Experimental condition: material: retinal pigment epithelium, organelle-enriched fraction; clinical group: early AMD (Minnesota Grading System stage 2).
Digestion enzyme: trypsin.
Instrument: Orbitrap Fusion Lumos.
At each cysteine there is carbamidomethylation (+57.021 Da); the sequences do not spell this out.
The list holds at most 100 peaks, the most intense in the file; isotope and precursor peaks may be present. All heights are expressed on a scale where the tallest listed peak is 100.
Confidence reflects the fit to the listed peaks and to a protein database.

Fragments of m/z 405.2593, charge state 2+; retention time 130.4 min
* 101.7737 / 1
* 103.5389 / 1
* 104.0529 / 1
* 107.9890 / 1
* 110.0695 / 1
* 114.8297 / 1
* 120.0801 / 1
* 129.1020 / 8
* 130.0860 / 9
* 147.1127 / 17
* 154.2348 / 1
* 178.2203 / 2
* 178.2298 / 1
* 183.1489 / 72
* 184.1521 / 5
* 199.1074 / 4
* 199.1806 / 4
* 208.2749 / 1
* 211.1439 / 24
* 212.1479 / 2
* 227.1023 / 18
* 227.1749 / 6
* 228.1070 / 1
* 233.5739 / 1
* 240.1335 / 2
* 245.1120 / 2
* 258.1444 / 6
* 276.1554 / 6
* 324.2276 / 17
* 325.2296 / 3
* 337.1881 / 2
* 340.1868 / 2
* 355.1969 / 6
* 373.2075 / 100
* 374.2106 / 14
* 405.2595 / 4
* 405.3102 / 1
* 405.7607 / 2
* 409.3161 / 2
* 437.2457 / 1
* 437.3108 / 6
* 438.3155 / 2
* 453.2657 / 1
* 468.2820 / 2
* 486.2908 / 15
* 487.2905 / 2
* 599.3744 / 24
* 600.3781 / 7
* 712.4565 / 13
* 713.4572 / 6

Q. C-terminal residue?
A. That is lysine (K).

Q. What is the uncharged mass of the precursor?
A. The calculation (m/z − 1.00728) × 2 returns 808.504 Da.

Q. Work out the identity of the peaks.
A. 147.1127 is y1, 276.1554 is y2, 373.2075 is y3, 486.2908 is y4, 599.3744 is y5, 712.4565 is y6, 211.1439 is b2, 324.2276 is b3, 437.3108 is b4, 129.1020 is y1-H2O, 130.0860 is y1-NH3, 258.1444 is y2-H2O, 355.1969 is y3-H2O, 468.2820 is y4-H2O, 183.1489 is a2, 409.3161 is a4, 405.2595 is precursor 2+, 199.1074 is int. PE-CO, 199.1806 is int. IL-CO, 227.1023 is int. PE, 227.1749 is int. IL, 340.1868 is int. LPE, 184.1521 is a2 13C, 212.1479 is b2 13C, 228.1070 is int. PE 13C, 325.2296 is b3 13C, 374.2106 is y3 13C, 405.7607 is precursor 2+ 13C, 438.3155 is b4 13C, 487.2905 is y4 13C, 600.3781 is y5 13C, 713.4572 is y6 13C

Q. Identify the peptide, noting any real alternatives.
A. PILLPEK
Confidence: 99%